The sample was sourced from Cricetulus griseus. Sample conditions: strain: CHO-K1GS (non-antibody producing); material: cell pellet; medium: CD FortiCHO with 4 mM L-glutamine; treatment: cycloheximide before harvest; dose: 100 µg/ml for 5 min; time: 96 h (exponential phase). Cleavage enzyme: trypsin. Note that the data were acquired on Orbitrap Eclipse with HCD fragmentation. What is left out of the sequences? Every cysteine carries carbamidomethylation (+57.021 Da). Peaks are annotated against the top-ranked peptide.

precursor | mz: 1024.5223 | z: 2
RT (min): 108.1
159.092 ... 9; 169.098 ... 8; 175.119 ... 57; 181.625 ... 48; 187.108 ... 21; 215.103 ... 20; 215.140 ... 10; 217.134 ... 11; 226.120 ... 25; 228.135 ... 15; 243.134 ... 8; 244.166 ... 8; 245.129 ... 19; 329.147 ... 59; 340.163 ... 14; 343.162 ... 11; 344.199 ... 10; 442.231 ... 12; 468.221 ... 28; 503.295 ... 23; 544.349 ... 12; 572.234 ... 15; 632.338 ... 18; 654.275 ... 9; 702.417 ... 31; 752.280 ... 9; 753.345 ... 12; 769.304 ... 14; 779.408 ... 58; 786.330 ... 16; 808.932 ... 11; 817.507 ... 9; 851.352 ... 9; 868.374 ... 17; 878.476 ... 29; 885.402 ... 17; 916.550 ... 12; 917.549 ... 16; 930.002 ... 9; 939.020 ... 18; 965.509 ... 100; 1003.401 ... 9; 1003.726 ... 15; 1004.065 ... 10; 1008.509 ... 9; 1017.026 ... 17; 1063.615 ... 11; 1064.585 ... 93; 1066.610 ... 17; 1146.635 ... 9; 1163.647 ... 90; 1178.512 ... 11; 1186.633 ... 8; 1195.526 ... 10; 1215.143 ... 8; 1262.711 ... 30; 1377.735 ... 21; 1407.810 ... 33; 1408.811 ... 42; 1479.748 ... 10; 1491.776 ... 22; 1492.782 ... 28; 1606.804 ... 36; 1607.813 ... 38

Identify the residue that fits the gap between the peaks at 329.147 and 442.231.
Taking the difference yields 113.084, in agreement with leucine or isoleucine (L/I), residue mass 113.084.

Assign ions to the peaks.
175.119	y1 +R
503.295	y4 +TNI
632.338	y5 +E
779.408	y6 +F
878.476	y7 +V
965.509	y8 +S
1064.585	y9 +V
1163.647	y10 +V
1262.711	y11 +V
1377.735	y12 +D
1491.776	y13 +N
1606.804	y14 +D
215.103	b2 +DV
329.147	b3 +N
442.231	b4 +L
786.330	b7 +DND
885.402	b8 +V
654.275	b6-NH3
769.304	b7-NH3
868.374	b8-NH3
187.108	a2
228.135	int NL
343.162	int NLD
1492.782	y13 isotope
1607.813	y14 isotope

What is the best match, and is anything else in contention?
DVNLDNDVVVSVFETNIR, almost certain
Apparently also in the isolation window: LEDGTEFDSSLPQNQPFVFTLGTGQVIK, 3+, precursor 1023.18. Ions: b2 243.134, y5 544.349, y7 702.417, y9 916.550, y10 1063.615